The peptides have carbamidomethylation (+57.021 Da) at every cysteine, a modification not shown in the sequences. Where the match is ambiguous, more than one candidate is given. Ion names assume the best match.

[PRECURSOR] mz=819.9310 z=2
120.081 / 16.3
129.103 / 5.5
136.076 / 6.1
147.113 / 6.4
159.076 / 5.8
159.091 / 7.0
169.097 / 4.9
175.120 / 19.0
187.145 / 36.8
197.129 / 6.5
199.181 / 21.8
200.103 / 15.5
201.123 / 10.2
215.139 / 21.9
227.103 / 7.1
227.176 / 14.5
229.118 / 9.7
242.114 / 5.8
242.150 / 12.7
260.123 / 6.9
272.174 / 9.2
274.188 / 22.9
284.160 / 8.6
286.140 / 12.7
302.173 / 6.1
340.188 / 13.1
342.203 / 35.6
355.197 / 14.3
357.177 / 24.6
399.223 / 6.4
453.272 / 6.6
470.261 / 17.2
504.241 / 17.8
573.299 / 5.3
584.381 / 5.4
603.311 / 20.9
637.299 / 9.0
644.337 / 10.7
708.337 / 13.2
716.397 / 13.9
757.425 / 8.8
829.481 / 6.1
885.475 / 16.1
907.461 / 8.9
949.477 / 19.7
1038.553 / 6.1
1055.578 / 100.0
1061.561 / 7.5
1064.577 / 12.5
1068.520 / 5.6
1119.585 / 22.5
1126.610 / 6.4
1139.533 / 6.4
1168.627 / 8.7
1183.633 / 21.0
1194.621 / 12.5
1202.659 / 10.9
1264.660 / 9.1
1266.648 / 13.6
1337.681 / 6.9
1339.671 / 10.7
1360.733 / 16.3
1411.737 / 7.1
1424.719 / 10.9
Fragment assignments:
- y(1) +R, 175.120
- y(2) +V, 274.188
- y(5) +TM[+15.9949]D, 637.299
- y(6) +A, 708.337
- y(8) +QL, 949.477
- y(10) +GL, 1119.585
- y(11) +F, 1266.648
- y(12) +A, 1337.681
- y(13) +S, 1424.719
- b(2) +TI, 215.139
- b(3) +S, 302.173
- y(5)-64, 573.299
- y(6)-64, 644.337
- y(7)-64, 757.425
- y(8)-64, 885.475
- y(11)-64, 1202.659
- y(13)-64, 1360.733
- b(2)-18, 197.129
- b(3)-18, 284.160
- b(4)-18, 355.197
- a(2), 187.145
- F immonium, 120.081
Peptide matches:
* TISAFGLQLATM[+15.9949]DVR (prob. 99%)
Elemental formula: C71H119N19O23S
Monoisotopic mass: 1637.8447 Da
From protein: Phosphoenolpyruvate carboxylase (ppc, A0ABY3Z4W4)
Observed mass: 1637.847 Da
Order not shown by the fragments: T1-I2, G6-L7, Q8-L9, T11-D13

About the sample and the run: Species sampled: Streptomyces rimosus subsp. rimosus. Sample conditions: material: cells. Digestion was done with trypsin. For these measurements the instrument was Q Exactive HF. Fragment m/z values are singly charged equivalents where a charge could be assigned, and as recorded otherwise.